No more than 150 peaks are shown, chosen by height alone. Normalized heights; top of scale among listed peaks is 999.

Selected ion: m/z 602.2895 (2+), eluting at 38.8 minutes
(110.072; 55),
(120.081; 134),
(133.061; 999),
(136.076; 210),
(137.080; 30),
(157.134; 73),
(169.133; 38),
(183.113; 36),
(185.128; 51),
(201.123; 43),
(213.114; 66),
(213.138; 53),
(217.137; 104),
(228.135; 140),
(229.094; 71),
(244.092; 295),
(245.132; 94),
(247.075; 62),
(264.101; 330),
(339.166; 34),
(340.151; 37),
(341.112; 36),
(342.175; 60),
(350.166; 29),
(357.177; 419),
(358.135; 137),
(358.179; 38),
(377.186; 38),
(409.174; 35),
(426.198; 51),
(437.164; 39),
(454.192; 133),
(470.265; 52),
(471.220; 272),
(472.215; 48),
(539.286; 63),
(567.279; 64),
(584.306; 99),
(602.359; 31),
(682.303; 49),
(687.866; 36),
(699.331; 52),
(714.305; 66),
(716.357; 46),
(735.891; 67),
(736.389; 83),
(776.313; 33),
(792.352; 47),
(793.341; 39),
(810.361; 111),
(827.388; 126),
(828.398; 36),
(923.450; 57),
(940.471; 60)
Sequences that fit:
1. INNEIDQLMN - 99%
Molecular formula: C49H82N14O19S; Theoretical neutral mass: 1202.5601 Da; Error: +3.6 ppm; Share of listed intensity explained: 70%; Backbone bonds with an ion: 8 of 9; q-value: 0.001; Neutral mass: 1202.564 Da; Specificity: one end was not made by the enzyme; Stretches of unproven order: I1-N2
Explained peaks: y1 = 133.061 | y2 = 264.101 | y3 = 377.186 | b2 = 228.135 | b3 = 342.175 | b4 = 471.220 | b5 = 584.306 | b6 = 699.331 | b7 = 827.388 | b8 = 940.471 | y2-NH3 = 247.075 | b4-NH3 = 454.192 | b5-NH3 = 567.279 | b6-NH3 = 682.303 | b7-NH3 = 810.361 | b8-NH3 = 923.450 | int(LM-CO) = 217.137 | int(NN) = 229.094 | int(NE) = 244.092 | int(LM) = 245.132 | int(NEI-H2O) = 339.166 | int(NEI) = 357.177 | int(NNE) = 358.135 | int(NEI) iso1 = 358.179 | b7 iso1 = 828.398

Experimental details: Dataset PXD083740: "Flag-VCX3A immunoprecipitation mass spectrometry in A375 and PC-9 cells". Biological source: Homo sapiens. Sample conditions: material: nuclear extract; genotype: doxycycline-inducible 3xFlag-VCX3A; extract: anti-Flag immunoprecipitate. The proteins had been digested by trypsin. The peptide ions were fragmented by HCD; the mass spectrometer was Q Exactive HF.